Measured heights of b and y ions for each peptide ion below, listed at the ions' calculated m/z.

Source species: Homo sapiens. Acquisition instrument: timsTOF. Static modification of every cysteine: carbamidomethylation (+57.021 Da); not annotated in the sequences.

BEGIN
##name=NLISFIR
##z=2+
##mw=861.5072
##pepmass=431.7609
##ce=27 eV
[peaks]
peak 288.203 9 "y2"
peak 341.218 8 "b3"
peak 428.250 6 "b4"
peak 435.271 16 "y3"
peak 522.303 55 "y4"
peak 635.388 100 "y5"
peak 748.472 8 "y6"
END

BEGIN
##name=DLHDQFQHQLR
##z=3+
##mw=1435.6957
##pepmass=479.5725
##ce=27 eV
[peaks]
peak 414.727 71 "y6^2"
peak 416.262 44 "y3"
peak 481.204 91 "b4"
peak 553.320 100 "y4"
peak 604.800 78 "y9^2"
peak 609.263 43 "b5"
peak 681.379 38 "y5"
peak 756.331 34 "b6"
peak 884.390 34 "b7"
peak 956.506 33 "y7"
END

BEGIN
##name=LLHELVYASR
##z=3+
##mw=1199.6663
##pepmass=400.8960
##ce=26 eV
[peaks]
peak 247.142 49 "b4^2"
peak 262.151 64 "y2"
peak 333.188 65 "y3"
peak 364.234 100 "b3"
peak 470.269 31 "b8^2"
peak 487.756 64 "y8^2"
peak 493.277 42 "b4"
peak 496.251 52 "y4"
peak 544.298 23 "y9^2"
peak 606.361 24 "b5"
peak 705.429 31 "b6"
peak 708.404 31 "y6"
peak 837.446 43 "y7"
peak 868.493 31 "b7"
END

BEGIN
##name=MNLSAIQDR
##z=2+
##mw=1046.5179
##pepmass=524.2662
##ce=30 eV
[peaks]
peak 246.091 36 "b2"
peak 290.146 7 "y2"
peak 359.175 8 "b3"
peak 418.204 21 "y3"
peak 446.207 8 "b4"
peak 517.244 11 "b5"
peak 531.289 40 "y4"
peak 602.326 87 "y5"
peak 630.328 3 "b6"
peak 689.358 100 "y6"
peak 758.387 5 "b7"
peak 802.442 76 "y7"
peak 916.485 33 "y8"
END

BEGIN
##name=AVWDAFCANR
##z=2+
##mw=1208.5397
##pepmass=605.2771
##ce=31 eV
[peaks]
peak 520.230 48 "y4"
peak 543.256 22 "b5"
peak 667.298 87 "y5"
peak 738.335 65 "y6"
peak 853.362 82 "y7"
peak 1039.441 100 "y8"
END

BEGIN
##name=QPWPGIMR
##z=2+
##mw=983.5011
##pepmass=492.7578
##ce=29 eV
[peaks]
peak 306.159 11 "y2"
peak 412.198 15 "b3"
peak 419.243 8 "y3"
peak 476.265 23 "y4"
peak 509.251 13 "b4"
peak 573.318 100 "y5"
peak 759.397 49 "y6"
peak 810.397 14 "b7"
peak 856.450 13 "y7"
END